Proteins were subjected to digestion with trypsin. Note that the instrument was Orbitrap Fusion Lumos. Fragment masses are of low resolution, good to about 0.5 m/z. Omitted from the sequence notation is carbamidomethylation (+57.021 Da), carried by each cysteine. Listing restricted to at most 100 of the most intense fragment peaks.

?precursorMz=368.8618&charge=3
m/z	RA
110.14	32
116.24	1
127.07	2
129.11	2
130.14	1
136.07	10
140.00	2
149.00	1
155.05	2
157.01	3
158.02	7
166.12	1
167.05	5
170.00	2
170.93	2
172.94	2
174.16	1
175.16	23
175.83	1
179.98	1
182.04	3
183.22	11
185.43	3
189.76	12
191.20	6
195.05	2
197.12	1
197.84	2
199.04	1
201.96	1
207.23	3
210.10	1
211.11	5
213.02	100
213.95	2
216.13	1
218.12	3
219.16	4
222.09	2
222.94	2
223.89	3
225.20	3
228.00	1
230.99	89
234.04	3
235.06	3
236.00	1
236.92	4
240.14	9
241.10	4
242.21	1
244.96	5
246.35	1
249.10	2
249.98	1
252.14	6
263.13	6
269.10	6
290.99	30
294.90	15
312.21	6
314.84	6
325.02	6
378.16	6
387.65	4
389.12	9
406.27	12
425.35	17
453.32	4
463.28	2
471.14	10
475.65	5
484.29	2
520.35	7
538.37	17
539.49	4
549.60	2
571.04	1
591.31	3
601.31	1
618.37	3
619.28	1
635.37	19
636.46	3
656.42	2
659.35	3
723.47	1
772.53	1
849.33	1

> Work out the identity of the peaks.
110.14 is immonium H, 175.16 is y1, 191.20 is a2, 219.16 is b2, 312.21 is y2, 425.35 is y3, 538.37 is y4, 539.49 is y4 isotope, 635.37 is y5, 636.46 is y5 isotope

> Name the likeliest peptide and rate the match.
M[Oxidation]ANHPLLHR [95%]

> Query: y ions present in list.
y1, y2, y3, y4 and y5.